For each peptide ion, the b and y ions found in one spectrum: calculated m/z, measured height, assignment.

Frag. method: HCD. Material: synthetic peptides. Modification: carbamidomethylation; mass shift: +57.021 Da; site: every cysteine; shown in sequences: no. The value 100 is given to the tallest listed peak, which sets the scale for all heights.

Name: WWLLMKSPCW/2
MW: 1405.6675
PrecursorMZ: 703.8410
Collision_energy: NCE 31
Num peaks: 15
205.10 15 y1
365.13 19 y2
373.17 100 b2
462.18 99 y3
486.25 36 b3
549.21 44 y4
599.33 5 b4
677.31 40 y5
730.37 2 b5
808.35 50 y6
921.43 46 y7
945.50 7 b7
1034.52 94 y8
1202.58 5 b9
1220.60 8 y9

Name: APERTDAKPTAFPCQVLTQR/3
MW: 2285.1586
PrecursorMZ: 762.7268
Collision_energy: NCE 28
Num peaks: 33
169.10 2 b2
175.12 4 y1
303.18 2 y2
404.23 5 y3
435.23 5 b8^2+
454.24 3 b4
483.75 6 b9^2+
501.26 49 y8^2+
517.31 7 y4
534.28 9 b10^2+
569.80 17 b11^2+
574.80 12 y9^2+
616.38 6 y5
643.33 55 b12^2+
670.32 21 b6
691.86 6 b13^2+
709.37 18 y12^2+
741.35 15 b7
744.44 10 y6
771.87 4 b14^2+
808.93 11 y14^2+
835.90 2 b15^2+
869.45 29 b8
885.44 5 b16^2+
904.47 9 y7
941.98 2 b17^2+
1001.52 100 y8
1138.59 4 b11
1148.59 17 y9
1219.63 8 y10
1285.65 13 b12
1320.67 5 y11
1417.73 4 y12

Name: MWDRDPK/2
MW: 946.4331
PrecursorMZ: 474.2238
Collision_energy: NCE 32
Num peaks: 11
147.11 14 y1
244.17 68 y2
318.13 3 b2
352.64 1 b5^2+
433.15 1 b3
515.29 2 y4
589.26 5 b4
630.32 5 y5
704.28 100 b5
801.33 1 b6
816.40 5 y6

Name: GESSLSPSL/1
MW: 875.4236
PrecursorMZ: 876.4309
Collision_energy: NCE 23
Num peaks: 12
187.07 1 b2
274.10 5 b3
316.19 100 y3
361.14 5 b4
403.22 73 y4
474.22 11 b5
516.30 6 y5
561.25 84 b6
603.33 4 y6
658.30 8 b7
690.37 8 y7
745.34 11 b8

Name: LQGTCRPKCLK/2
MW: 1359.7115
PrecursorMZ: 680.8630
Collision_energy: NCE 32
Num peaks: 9
147.11 29 y1
242.15 37 b2
260.20 28 y2
420.23 30 y3
551.27 42 b9^2+
560.29 34 y9^2+
624.32 44 y10^2+
941.50 27 b8
1119.58 100 y9

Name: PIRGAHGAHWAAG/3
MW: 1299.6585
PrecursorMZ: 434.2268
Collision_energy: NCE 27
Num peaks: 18
147.08 14 y2
211.14 1 b2
218.11 2 y3
316.68 4 b6^2+
345.20 2 b7^2+
380.71 3 b8^2+
404.19 1 y4
449.24 100 b9^2+
495.30 2 b5
542.28 16 b10^2+
577.80 26 b11^2+
602.31 1 y12^2+
613.32 3 b12^2+
632.36 1 b6
669.31 1 y7
689.38 1 b7
760.42 10 b8
897.48 2 b9

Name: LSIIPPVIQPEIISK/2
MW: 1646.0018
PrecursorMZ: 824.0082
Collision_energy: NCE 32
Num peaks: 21
147.11 5 y1
201.12 16 b2
234.14 15 y2
314.21 33 b3
347.23 6 y3
427.29 5 b4
460.31 4 y4
524.34 1 b5
562.34 11 y10^2+
589.36 1 y5
610.87 100 y11^2+
667.41 1 y12^2+
686.41 29 y6
720.47 1 b7
814.47 4 y7
833.55 1 b8
927.55 7 y8
1026.62 3 y9
1123.67 12 y10
1220.72 69 y11
1333.81 1 y12

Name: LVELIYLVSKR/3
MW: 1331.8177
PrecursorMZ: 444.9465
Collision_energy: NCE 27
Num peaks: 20
175.12 3 y1
213.16 23 b2
245.16 1 y4^2+
301.70 2 y5^2+
303.21 1 y2
342.20 8 b3
383.23 11 y6^2+
390.25 12 y3
439.78 19 y7^2+
455.29 4 b4
489.31 18 y4
496.32 20 y8^2+
560.84 100 y9^2+
568.37 1 b5
602.40 17 y5
610.37 33 y10^2+
731.43 2 b6
765.46 29 y6
878.55 10 y7
991.63 2 y8

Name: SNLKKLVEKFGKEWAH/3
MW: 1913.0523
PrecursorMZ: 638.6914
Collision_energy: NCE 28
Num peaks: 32
156.08 100 y1
202.08 37 b2
227.11 11 y2
315.17 10 b3
413.19 6 y3
437.71 11 y7^2+
443.26 2 b4
456.78 1 b8^2+
501.76 11 y8^2+
520.83 23 b9^2+
542.24 6 y4
566.28 5 y9^2+
571.36 4 b5
594.36 15 b10^2+
615.82 4 y10^2+
622.87 4 b11^2+
670.33 3 y5
672.36 12 y11^2+
684.44 7 b6
686.92 4 b12^2+
727.35 21 y6
736.41 21 y12^2+
783.51 6 b7
800.45 15 y13^2+
844.48 4 b14^2+
857.00 7 y14^2+
874.42 20 y7
880.00 33 b15^2+
912.55 8 b8
1002.52 4 y8
1040.65 2 b9
1131.56 2 y9

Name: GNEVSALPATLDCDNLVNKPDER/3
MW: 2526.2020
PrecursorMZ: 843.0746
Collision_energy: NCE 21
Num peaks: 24
172.07 8 b2
301.11 24 b3
304.16 4 y2
400.18 13 b4
487.21 4 b5
516.24 1 y4
558.25 4 b6
600.30 1 y10^2+
644.34 1 y5
671.34 10 b7
680.32 1 y11^2+
737.83 1 y12^2+
758.38 1 y6
794.38 1 y13^2+
844.90 2 y14^2+
880.42 2 y15^2+
928.94 100 y16^2+
985.49 21 y17^2+
1021.00 19 y18^2+
1064.52 70 y19^2+
1084.57 1 y9
1114.05 18 y20^2+
1178.58 3 y21^2+
1359.63 1 y11

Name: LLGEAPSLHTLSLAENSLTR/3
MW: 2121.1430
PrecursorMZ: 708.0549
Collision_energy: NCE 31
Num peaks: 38
175.12 6 y1
227.18 36 b2
276.17 4 y2
284.20 10 b3
389.25 2 y3
395.71 1 y7^2+
413.24 4 b4
459.76 1 b9^2+
476.28 4 y4
484.28 1 b5
510.28 1 b10^2+
552.31 1 y10^2+
581.33 1 b6
590.33 13 y5
610.34 1 b12^2+
668.36 1 b7
671.36 17 y12^2+
719.37 14 y6
727.90 4 y13^2+
771.42 3 y14^2+
781.45 1 b8
790.41 22 y7
819.94 58 y15^2+
855.46 34 y16^2+
903.49 13 y8
918.50 2 b9
919.98 4 y17^2+
948.49 100 y18^2+
990.52 30 y9
1005.04 14 y19^2+
1019.55 1 b10
1103.61 19 y10
1204.65 28 y11
1219.67 1 b12
1341.71 20 y12
1454.80 2 y13
1541.83 3 y14
1638.88 2 y15

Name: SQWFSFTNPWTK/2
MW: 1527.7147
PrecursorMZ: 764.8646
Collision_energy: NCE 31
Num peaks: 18
147.11 9 y1
216.10 100 b2
248.16 11 y2
402.18 32 b3
434.24 5 y3
531.29 63 y4
549.25 4 b4
636.28 2 b5
645.34 13 y5
657.32 1 y10^2+
721.35 1 y11^2+
746.38 20 y6
783.35 1 b6
893.45 19 y7
980.48 62 y8
998.44 1 b8
1127.55 40 y9
1313.63 29 y10